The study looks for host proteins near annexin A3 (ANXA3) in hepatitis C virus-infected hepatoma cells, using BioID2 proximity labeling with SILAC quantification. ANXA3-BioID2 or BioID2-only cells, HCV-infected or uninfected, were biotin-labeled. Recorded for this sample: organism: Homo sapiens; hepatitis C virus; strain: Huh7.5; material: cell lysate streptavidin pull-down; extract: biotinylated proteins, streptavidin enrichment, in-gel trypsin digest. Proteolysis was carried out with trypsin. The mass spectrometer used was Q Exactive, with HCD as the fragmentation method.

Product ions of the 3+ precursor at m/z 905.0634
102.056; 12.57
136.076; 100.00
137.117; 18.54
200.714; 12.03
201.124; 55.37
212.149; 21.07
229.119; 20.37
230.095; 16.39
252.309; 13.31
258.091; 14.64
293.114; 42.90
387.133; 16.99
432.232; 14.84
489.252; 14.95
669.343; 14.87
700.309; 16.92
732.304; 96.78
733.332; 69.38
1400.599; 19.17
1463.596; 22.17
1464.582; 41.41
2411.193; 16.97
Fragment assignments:
ion	m/z
y2	212.149
y4	432.232
y5	489.252
y7	733.332
y13	1463.596
y13++	732.304
b2	229.119
y1-H2O	137.117
y7-CH4SO	669.343
a1	102.056
a2	201.124
PC(cam)-CO internal	230.095
PC(cam) internal	258.091
YE internal	293.114
PC(cam)E internal	387.133
immonium Y	136.076
Likeliest peptide: EVYEGEVTELTPC(cam)ETENPM(ox)GGYGK(+8)
Assignment confidence: highly likely, 90%
Other possibilities: n/a
Modifications: carbamidomethylation on C13, oxidation on M19 and a heavy SILAC label on K24
Formula: C108[13C]6H173N25[15N]2O45S2
Intensity explained: 82%
Bonds covered: 6 of 23
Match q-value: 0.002